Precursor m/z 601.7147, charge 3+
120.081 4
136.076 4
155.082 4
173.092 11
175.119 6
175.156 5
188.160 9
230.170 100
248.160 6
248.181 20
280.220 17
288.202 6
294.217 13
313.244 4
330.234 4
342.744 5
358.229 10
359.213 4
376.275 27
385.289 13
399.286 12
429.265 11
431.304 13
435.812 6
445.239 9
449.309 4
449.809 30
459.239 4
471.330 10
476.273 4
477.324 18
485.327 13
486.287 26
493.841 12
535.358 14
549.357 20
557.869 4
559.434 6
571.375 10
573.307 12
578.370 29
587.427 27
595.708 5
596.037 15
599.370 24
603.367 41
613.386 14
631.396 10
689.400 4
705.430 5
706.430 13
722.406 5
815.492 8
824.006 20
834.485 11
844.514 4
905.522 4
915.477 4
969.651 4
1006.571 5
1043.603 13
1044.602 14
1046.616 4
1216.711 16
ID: [+229.1629]-K[+229.1629]PLTAQQTTK[+229.1629]
Match confidence: near certain
Runners-up: none
Mods: a TMT 6/10/11-plex tag on the N-terminus, a TMT 6/10/11-plex tag on K1 and a TMT 6/10/11-plex tag on K10 | Formula: C72[13C]12H146N17[15N]3O22 | Monoisotopic mass: 1802.1234 Da | Mass error: -0.6 ppm | Explained intensity: 49% | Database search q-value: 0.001 | From protein: Fibronectin (FN1, P02751) | Species: Homo sapiens | Measured neutral mass: 1802.122 Da | Residues whose order the peaks leave open: none
Interpreted peaks: 230.170: tag ion, 294.217: b1^2+, 342.744: b2^2+, 376.275: y1, 399.286: b3^2+, 449.809: b4^2+, 477.324: y2, 485.327: b5^2+, 549.357: b6^2+, 559.434: a1, 578.370: y3, 587.427: b1, 595.708: parent-H2O^3+, 596.037: parent-NH3^3+, 613.386: b7^2+, 689.400: y4-NH3, 705.430: b9-H2O^2+, 706.430: y4, 834.485: y5, 905.522: y6, 969.651: b5, 1006.571: y7, 1216.711: y9

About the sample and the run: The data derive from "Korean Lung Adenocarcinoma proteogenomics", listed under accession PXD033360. The sample analysed here came from Homo sapiens. Experimental condition: material: lung tissue; clinical group: never-smoker lung adenocarcinoma without EGFR or ALK alteration; extract: tryptic peptides, high-pH reversed-phase fraction, global proteome; fraction: 24. Digestion of the proteins employed trypsin. Run on Q Exactive, fragmented with HCD.